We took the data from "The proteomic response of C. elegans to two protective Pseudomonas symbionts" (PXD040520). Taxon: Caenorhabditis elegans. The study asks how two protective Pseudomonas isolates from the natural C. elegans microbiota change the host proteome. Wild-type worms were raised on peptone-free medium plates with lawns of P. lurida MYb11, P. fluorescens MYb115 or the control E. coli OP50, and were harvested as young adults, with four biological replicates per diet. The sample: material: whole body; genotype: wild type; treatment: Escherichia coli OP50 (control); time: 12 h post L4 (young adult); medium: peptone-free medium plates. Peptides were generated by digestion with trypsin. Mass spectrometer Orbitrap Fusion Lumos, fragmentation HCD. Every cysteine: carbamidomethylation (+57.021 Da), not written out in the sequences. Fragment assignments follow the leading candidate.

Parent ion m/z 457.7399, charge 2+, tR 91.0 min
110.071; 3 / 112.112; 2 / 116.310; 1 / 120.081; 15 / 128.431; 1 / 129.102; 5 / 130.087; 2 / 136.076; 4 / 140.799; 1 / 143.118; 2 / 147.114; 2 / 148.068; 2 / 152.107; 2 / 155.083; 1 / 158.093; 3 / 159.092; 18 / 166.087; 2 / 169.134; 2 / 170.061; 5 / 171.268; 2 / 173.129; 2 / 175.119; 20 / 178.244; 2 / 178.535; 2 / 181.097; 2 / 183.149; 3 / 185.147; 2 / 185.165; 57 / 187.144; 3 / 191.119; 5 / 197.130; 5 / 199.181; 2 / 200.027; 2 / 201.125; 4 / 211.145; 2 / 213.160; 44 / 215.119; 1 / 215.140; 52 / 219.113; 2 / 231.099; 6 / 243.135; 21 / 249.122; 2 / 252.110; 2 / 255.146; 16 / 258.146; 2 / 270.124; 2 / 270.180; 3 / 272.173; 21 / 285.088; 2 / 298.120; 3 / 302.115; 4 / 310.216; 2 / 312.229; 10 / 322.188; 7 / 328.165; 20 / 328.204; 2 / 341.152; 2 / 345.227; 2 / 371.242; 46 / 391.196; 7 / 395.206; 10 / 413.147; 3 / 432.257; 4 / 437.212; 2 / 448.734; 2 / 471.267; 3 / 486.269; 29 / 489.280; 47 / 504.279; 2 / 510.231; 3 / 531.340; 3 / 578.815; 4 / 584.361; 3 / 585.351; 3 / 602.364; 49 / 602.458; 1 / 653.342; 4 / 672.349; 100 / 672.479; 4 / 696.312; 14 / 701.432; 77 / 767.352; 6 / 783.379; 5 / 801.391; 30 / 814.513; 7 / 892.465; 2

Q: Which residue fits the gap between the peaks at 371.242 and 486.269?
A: Gap 115.027: aspartate (D), residue mass 115.027.

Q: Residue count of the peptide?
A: It contains 7 residues.

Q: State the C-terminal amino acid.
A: That is arginine (R).

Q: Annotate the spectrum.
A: y1 +R (175.119) | y2 +P (272.173) | y3 +V (371.242) | y4 +D (486.269) | y5 +W (672.349) | y6 +E (801.391) | b2 +LE (243.135) | y1-NH3 (158.093) | y2-NH3 (255.146) | y5-NH3^2 (328.165) | y6-H2O (783.379) | a2 (215.140) | prec-H2O^2 (448.734) | internal-VP-CO (169.134) | internal-VP (197.130) | internal-WD (302.115) | imm(W) (159.092)

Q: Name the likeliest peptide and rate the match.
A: LEWDVPR
Reliability: almost certain
Close rivals: none
Probably co-isolated: VIVLGSIGR [z=2] - b2 (213.160) | b3 (312.229) | y3 (345.227) | y4 (432.257) | y5 (489.280) | y6 (602.364) | y7 (701.432) | y8 (814.513)